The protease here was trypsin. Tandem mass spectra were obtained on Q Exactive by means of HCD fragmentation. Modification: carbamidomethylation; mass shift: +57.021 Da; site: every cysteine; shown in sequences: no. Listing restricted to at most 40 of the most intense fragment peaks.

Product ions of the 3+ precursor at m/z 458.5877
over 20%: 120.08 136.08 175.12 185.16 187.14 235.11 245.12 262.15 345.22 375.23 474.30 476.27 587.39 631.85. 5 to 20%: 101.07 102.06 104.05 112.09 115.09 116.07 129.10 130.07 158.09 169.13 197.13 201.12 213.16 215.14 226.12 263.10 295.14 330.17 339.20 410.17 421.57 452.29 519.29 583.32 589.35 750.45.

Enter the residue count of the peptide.
Residue count: 11.

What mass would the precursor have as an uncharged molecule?
Subtract 1.00728 from the m/z and multiply the result by 3: 1372.741 Da.

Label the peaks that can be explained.
| m/z | ion |
|---|---|
| 175.12 | y1+ |
| 262.15 | y2+ |
| 375.23 | y3+ |
| 474.30 | y4+ |
| 587.39 | y5+ |
| 750.45 | y6+ |
| 215.14 | b2+ |
| 330.17 | b3+ |
| 158.09 | y1-NH3+ |
| 245.12 | y2-NH3+ |
| 197.13 | b2-H2O+ |
| 187.14 | a2+ |
| 185.16 | internal LV-CO |
| 201.12 | internal IS |
| 213.16 | internal LV |
| 235.11 | internal DF-CO |
| 263.10 | internal DF |
| 295.14 | internal FF |
| 410.17 | internal DFF |
| 112.09 | Imm-R-NH3 |
| 120.08 | Imm-F |
| 136.08 | Imm-Y |

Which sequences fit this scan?
TLDFFYLVISR (0.99)

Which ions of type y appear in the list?
y1, y2, y3, y4, y5 and y6.

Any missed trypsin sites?
No site was missed.

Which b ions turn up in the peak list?
b2 and b3.